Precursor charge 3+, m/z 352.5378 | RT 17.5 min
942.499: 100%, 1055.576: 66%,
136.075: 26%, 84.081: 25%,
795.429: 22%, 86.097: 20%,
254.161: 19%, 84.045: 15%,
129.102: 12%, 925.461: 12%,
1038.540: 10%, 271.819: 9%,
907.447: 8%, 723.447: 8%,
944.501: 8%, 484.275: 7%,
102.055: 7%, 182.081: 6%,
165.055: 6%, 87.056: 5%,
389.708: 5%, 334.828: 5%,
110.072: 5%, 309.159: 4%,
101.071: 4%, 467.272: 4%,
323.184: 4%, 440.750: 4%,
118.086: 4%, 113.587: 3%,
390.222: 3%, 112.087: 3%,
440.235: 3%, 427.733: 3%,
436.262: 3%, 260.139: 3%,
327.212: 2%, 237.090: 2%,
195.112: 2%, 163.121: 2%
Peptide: RPVNQNKTV
Conf.: 0.90
PTMs: none
Formula: C44H78N16O14
Calculated monoisotopic mass: 1054.5883 Da
Error: +3.1 ppm
Intensity explained: 17%
Bond coverage: 3 of 8
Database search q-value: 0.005
Protein: RNA-binding protein FXR1 (FXR1, P51114)
Fragment assignments: 84.045 immonium Q-NH3 | 84.081 immonium K-NH3 | 87.056 immonium N | 101.071 immonium Q | 112.087 immonium R-NH3 | 118.086 y(1) | 254.161 b(2) | 467.272 b(4)

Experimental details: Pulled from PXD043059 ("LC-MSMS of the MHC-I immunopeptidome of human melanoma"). The sample was obtained from Homo sapiens. Conditions of this sample: extract: MHC class I immunoprecipitated peptides. Note that the peptides were measured with no protease digestion. Spectra were acquired on orbitrap.